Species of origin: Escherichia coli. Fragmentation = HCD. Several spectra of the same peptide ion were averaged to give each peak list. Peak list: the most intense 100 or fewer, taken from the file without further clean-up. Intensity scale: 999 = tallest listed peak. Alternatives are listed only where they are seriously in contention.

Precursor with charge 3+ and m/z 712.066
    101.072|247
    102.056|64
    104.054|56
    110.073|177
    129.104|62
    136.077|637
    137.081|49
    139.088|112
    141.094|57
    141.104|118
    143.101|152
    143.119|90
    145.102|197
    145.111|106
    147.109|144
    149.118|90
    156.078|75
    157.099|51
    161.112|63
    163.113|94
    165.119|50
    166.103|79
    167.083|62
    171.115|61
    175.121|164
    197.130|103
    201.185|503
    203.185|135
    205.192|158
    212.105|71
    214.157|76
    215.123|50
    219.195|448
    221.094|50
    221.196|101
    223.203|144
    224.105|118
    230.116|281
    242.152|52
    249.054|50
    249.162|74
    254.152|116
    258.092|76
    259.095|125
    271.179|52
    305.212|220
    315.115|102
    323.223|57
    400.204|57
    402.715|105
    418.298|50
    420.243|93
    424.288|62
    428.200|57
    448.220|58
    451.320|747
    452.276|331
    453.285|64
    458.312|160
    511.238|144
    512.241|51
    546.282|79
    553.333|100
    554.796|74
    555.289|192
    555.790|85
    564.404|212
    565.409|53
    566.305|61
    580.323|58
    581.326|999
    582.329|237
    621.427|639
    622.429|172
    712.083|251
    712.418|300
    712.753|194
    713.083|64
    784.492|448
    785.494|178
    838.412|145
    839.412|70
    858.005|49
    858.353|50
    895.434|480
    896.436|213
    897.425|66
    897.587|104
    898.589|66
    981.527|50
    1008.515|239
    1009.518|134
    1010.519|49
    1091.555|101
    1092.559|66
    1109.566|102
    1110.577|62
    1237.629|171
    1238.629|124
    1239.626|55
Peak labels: imm. Q (101.072) | imm. E (102.056) | imm. Y (136.077) | imm. Y iso1 (137.081) | int. GL-CO (143.119) | int. GL (171.115) | int. TQ-H2O (212.105) | int. QL-CO (214.157) | int. YG (221.094) | int. TQ (230.116) | int. QL (242.152) | int. PC[+57.0215] (258.092) | tag ion (305.212) | int. PC[+57.0215]G (315.115) | a1 (424.288) | int. PC[+57.0215]GL (428.200) | y1 (451.320) | a2 (553.333) | y2 (564.404) | y2 iso1 (565.409) | b2 (581.326) | b2 iso1 (582.329) | y3 (621.427) | y3 iso1 (622.429) | y4 (784.492) | y4 iso1 (785.494) | b4 (838.412) | b4 iso1 (839.412) | b5 (895.434) | b5 iso1 (896.436) | b5 iso2 (897.425) | b6 (1008.515) | b6 iso1 (1009.518) | b6 iso2 (1010.519) | b7-H2O (1091.555) | b7-H2O iso1 (1092.559) | b7 (1109.566) | b7 iso1 (1110.577) | b8 (1237.629) | b8 iso1 (1238.629) | b8 iso2 (1239.626)
Call: [+304.2054]-FEPC[+57.0215]GLTQLYGLK[+304.2054]
Confidence: secure, 99%
Could also be: none
Mods: an iTRAQ 8-plex tag on the N-terminus, carbamidomethylation on C4 and an iTRAQ 8-plex tag on K13; Chemical formula: C84[13C]14H156N22[15N]2O26S; Backbone bonds with an ion: 10 of 12; Protein: Glycogen synthase (glgA, P0A6U8); Protein's organism: Escherichia coli; Order not fixed by the main ion series: F1-E2, P3-C4